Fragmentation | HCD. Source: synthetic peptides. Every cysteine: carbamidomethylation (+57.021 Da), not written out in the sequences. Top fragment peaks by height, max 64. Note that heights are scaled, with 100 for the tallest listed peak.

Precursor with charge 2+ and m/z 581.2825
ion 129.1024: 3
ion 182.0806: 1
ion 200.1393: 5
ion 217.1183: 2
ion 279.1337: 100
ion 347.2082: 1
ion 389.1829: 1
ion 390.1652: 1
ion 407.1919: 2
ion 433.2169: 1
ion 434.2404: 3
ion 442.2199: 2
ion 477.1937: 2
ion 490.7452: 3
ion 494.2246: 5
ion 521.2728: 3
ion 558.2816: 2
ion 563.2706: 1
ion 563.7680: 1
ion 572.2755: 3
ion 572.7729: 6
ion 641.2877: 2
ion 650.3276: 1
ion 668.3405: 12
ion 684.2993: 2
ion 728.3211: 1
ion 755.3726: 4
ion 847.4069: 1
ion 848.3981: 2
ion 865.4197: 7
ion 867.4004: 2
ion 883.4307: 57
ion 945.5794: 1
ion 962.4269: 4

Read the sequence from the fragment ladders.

The precursor sits at m/z 581.2825 with charge 2+, so the neutral mass is 1160.550 Da.

Stepping through the y ions from the C-terminus, beginning from water plus a proton (19.018):
y1 182.0806: +163.0628 = Y
y2 279.1337: +97.0531 = P
y3 407.1919: +128.0582 = Q
y4 494.2246: +87.0327 = S
y5 641.2877: +147.0631 = F
y6 728.3211: +87.0334 = S
y8 962.4269: +234.1058 = a gap, perhaps A + Y, or F + S, or H + P
The whole peptide (MH+) lies 199.13 above the last y ion, matching a gap, perhaps A + K

b ladder from the N-terminus, baseline proton = 1.007:
b2 200.1393: +199.1320 = a gap, perhaps A + K
b3 347.2082: +147.0689 = F
b4 434.2404: +87.0322 = S
b5 521.2728: +87.0324 = S
b6 668.3405: +147.0677 = F
b7 755.3726: +87.0321 = S
b8 883.4307: +128.0581 = Q
From: last b ion; to: whole peptide (MH+ - H2O); difference: 260.12 = a gap, perhaps L/I + M(+15.99), or P + Y

From these steps alone: [199.1320 Da]FSSFSQPY.

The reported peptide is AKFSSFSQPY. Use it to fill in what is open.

- AK: calculated 199.132, observed 199.1320
The whole peptide comes to 1160.550 Da, against 1160.550 measured.

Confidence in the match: secure
Labelled peaks: y1 +Y = 182.0806; y2 +P = 279.1337; y3 +Q = 407.1919; y4 +S = 494.2246; y5 +F = 641.2877; y6 +S = 728.3211; y8 +FS = 962.4269; b2 +AK = 200.1393; b3 +F = 347.2082; b4 +S = 434.2404; b5 +S = 521.2728; b6 +F = 668.3405; b7 +S = 755.3726; b8 +Q = 883.4307; b8^2 = 442.2199; b9^2 +P = 490.7452; y3-H2O = 389.1829; y3-NH3 = 390.1652; y4-NH3 = 477.1937; b6-H2O = 650.3276; b8-H2O = 865.4197; b8-H2O^2 = 433.2169; prec-H2O^2 = 572.2755; prec-NH3^2 = 572.7729